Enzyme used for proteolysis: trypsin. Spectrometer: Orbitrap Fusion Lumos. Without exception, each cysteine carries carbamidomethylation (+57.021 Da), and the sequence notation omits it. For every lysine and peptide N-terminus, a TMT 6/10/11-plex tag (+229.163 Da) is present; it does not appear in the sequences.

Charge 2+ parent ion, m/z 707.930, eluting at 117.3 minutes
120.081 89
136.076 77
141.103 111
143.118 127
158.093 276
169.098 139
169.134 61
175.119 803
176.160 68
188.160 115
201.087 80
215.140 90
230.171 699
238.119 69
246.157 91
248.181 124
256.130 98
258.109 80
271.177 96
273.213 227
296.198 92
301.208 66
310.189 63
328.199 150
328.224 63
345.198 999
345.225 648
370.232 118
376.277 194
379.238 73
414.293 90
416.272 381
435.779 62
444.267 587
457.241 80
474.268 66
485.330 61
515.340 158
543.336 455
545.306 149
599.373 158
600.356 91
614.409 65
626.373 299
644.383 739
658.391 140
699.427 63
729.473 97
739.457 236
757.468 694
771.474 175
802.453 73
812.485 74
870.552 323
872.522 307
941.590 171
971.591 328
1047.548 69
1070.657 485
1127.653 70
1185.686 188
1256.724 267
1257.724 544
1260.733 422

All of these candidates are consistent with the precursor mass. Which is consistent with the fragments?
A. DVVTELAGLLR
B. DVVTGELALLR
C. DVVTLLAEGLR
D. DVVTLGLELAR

Select C (DVVTLLAEGLR).

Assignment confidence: high
What each peak is:
y1: 175.119
y3: 345.225
y4: 474.268
y5: 545.306
y6: 658.391
y7: 771.474
y8: 872.522
y9: 971.591
y10: 1070.657
b1: 345.198
b2: 444.267
b3: 543.336
b4: 644.383
b5: 757.468
b6: 870.552
b7: 941.590
b9: 1127.653
y1-NH3: 158.093
y2-NH3: 271.177
y3-NH3: 328.199
y4-NH3: 457.241
b4-H2O: 626.373
b5-H2O: 739.457
a2: 416.272
a3: 515.340
a5: 729.473
internal-AE: 201.087
internal-TL: 215.140
internal-AEG: 258.109
internal-TLL: 328.224
cleaved tag: 230.171